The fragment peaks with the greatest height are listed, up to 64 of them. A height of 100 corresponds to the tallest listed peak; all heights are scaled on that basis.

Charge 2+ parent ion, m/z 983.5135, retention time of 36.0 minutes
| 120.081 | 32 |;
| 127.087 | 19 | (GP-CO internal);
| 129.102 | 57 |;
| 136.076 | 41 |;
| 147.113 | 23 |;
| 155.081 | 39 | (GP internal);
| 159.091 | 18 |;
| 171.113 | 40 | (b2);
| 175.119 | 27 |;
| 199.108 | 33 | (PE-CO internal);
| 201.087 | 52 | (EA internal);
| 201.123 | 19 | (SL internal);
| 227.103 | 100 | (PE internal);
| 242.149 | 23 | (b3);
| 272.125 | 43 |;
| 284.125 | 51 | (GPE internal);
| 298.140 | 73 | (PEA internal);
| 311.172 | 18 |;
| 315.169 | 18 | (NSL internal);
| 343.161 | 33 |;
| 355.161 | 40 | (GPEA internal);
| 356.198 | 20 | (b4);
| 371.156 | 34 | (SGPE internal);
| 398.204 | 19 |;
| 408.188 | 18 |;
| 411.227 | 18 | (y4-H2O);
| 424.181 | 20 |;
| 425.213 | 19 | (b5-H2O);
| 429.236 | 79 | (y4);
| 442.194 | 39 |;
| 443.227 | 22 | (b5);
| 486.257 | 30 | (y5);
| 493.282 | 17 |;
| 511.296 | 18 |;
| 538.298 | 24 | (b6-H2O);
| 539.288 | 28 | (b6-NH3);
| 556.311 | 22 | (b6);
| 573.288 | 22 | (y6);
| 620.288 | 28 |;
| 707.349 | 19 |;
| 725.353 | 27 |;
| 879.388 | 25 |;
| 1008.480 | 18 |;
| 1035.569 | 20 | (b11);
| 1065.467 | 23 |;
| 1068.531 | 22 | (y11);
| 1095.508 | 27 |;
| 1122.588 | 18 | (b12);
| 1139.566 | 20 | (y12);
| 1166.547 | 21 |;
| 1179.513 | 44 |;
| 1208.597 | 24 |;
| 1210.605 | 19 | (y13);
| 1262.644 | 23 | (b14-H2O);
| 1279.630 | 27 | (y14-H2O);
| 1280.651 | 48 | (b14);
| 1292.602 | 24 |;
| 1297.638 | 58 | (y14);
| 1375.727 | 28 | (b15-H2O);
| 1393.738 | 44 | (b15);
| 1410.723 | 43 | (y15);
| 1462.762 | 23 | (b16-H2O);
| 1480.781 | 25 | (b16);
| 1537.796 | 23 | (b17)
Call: LGANSLLSAAHSGTISGPEAL
Reliability: 50%
Other possibilities: LGANSLLSAAHSGTISGPEAI - 50%
The I/L forms fit the peaks equally well.

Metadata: The sample was digested using trypsin. Fragmentation was carried out by HCD, with Q Exactive HF as the instrument.